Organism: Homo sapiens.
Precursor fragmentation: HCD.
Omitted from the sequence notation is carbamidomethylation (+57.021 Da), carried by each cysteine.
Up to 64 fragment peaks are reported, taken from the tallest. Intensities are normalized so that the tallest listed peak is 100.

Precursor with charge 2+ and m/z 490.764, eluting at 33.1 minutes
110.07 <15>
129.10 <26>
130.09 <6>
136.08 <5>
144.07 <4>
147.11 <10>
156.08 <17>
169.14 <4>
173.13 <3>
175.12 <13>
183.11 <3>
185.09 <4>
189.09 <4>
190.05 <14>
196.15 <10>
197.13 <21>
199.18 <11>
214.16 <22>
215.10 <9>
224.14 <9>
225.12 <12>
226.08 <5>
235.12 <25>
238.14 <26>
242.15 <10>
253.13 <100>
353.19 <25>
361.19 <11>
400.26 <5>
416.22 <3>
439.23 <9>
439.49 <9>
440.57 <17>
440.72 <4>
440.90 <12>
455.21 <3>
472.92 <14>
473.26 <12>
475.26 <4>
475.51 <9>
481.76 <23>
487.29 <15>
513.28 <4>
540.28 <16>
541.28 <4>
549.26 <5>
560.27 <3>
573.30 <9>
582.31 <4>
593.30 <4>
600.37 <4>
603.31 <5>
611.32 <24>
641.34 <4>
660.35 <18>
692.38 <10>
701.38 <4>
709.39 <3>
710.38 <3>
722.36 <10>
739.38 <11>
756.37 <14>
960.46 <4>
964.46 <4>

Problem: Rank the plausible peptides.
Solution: QLQATSVPH
Posterior probability: 99%

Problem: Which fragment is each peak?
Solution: 253.13: y2 | 235.12: y2-H2O | 353.19: b3-NH3 | 611.32: y6 | 481.76: precursor-H2O^2 | 214.16: a2 | 197.13: internal VP | 156.08: y1 | 540.28: y5 | 110.07: immonium H | 225.12: b2-NH3 | 361.19: y7-H2O^2 | 739.38: y7 | 722.36: y7-NH3 | 242.15: b2 | 224.14: b2-H2O | 439.23: y4 | 189.09: internal TS | 593.30: y6-H2O | 169.14: internal VP-CO | 710.38: b7-H2O

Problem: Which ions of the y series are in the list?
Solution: y1, y2, y4, y5, y6 and y7.

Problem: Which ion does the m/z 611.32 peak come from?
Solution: The ion y6 accounts for m/z 611.32: the last 6 residues (ATSVPH), charge 1+.